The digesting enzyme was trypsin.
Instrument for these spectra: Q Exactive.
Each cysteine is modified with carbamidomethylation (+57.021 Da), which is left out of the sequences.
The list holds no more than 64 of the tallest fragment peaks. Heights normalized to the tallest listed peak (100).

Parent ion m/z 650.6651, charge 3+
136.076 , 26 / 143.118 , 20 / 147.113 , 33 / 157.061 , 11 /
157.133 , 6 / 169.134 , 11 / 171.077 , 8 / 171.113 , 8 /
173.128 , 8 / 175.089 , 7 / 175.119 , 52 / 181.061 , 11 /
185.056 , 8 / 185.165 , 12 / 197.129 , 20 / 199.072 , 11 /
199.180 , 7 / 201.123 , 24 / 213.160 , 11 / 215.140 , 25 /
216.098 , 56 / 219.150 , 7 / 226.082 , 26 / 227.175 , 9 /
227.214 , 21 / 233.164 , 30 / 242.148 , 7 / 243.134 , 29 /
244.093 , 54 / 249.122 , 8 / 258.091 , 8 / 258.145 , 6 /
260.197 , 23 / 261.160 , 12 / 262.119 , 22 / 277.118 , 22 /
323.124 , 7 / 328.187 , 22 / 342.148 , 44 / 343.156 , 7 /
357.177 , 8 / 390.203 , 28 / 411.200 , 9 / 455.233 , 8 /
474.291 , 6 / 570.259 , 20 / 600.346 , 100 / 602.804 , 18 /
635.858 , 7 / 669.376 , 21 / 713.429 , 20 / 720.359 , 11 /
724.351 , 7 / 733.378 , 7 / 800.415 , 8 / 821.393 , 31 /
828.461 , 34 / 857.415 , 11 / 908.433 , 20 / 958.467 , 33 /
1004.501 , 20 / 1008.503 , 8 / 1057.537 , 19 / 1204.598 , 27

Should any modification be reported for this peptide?
No modifications to list.

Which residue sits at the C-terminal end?
Lysine, written K.

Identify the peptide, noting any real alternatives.
#1 NELEFIFVTHMDDVLK (prob. 90%)

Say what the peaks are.
y1 at 147.113 | a2 at 216.098 | b2-H2O at 226.082 | b2 at 244.093 | y2 at 260.197 | int. DVL at 328.187 | b3 at 357.177 | int. LEF at 390.203 | y4 at 474.291 | y10²⁺ at 602.804 | y6 at 720.359 | y7 at 857.415 | y8 at 958.467 | y9 at 1057.537 | y10 at 1204.598

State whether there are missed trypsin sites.
No, none.

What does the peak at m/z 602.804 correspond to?
The annotation at m/z 602.804 is y10²⁺, which stands for the last 10 residues (FVTHMDDVLK), charge 2+.

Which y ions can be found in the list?
y1, y2, y4, y6, y7, y8, y9 and y10.

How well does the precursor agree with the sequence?
The theoretical m/z is 650.6608, which gives an error of +6.7 ppm.